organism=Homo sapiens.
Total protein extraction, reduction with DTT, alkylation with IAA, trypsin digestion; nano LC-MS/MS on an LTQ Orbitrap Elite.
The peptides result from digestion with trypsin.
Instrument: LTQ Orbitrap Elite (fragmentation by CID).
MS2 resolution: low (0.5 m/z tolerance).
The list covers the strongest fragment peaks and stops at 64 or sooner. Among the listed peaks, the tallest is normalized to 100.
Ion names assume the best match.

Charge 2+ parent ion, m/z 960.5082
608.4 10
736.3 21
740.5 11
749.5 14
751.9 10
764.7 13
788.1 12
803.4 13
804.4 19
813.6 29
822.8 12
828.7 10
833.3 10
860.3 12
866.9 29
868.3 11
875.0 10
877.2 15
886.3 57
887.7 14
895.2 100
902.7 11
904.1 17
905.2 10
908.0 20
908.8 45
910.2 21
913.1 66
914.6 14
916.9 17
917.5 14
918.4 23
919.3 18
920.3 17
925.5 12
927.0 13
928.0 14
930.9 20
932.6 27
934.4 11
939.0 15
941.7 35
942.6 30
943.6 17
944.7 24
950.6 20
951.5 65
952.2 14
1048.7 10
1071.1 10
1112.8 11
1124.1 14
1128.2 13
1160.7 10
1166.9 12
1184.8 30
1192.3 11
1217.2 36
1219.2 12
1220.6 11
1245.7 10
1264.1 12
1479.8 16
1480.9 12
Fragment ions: y5 at 608.4, y6 +Q at 736.3, y10 at 1220.6, b8 at 828.7, b11 +DQI at 1184.8, b9-H2O at 925.5, y13 or b14-H2O at 1479.8, prec-H2O++ at 951.5
Possible peptides:
1) IITITGTQDQIQNAQYL [0.90]
Modifications: none
Chemical formula: C84H138N22O29
Calculated monoisotopic mass: 1919.0000 Da
Mass error: +1.0 ppm
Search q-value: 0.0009
Protein: Heterogeneous nuclear ribonucleoprotein K (HNRNPK, P61978)
Position in protein: 434-450
Species: Homo sapiens